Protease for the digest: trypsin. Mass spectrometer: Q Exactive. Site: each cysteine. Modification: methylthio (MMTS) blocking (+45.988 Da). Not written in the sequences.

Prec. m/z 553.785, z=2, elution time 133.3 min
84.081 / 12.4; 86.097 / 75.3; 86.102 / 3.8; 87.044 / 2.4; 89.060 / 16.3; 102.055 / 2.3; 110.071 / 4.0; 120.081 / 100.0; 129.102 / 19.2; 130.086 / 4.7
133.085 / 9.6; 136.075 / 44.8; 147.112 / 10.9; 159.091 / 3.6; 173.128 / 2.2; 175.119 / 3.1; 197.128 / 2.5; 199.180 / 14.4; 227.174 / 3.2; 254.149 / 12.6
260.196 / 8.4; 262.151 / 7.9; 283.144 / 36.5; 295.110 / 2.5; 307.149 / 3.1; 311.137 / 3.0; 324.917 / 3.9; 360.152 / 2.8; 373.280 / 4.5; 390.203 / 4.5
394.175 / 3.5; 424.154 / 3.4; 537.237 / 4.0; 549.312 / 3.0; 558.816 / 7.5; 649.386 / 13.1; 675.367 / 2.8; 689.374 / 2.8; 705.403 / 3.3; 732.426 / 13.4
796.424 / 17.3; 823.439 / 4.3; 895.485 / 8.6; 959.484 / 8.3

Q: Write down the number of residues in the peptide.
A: Length: 8 residues.

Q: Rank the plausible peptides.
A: FYM(+15.99)FELLK (prob. 0.99)

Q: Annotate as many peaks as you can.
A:
  84.081 K-NH3 immonium
  86.097 L/I immonium
  102.055 E immonium
  120.081 F immonium
  129.102 y1-H2O
  130.086 y1-NH3
  136.075 Y immonium
  147.112 y1
  199.180 int(LL-CO)
  227.174 int(LL)
  260.196 y2
  283.144 a2
  295.110 int(M(+15.99)F)
  311.137 b2
  373.280 y3
  390.203 y6-NH3++
  394.175 b3-CH4SO
  424.154 int(M(+15.99)FE)
  537.237 int(M(+15.99)FEL)
  649.386 y5
  732.426 y6-CH4SO
  796.424 y6
  895.485 y7-CH4SO
  959.484 y7

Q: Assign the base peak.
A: Ion F immonium is the peak at m/z 120.081: the immonium ion of phenylalanine.

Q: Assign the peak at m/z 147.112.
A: The ion y1 gives the peak at m/z 147.112; it corresponds to the last residue (K), charge 1+.

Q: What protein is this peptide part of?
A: Casein kinase II subunit alpha (CKA1, P15790), residues 174 to 181.

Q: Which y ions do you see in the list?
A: y1, y2, y3, y5, y6 and y7.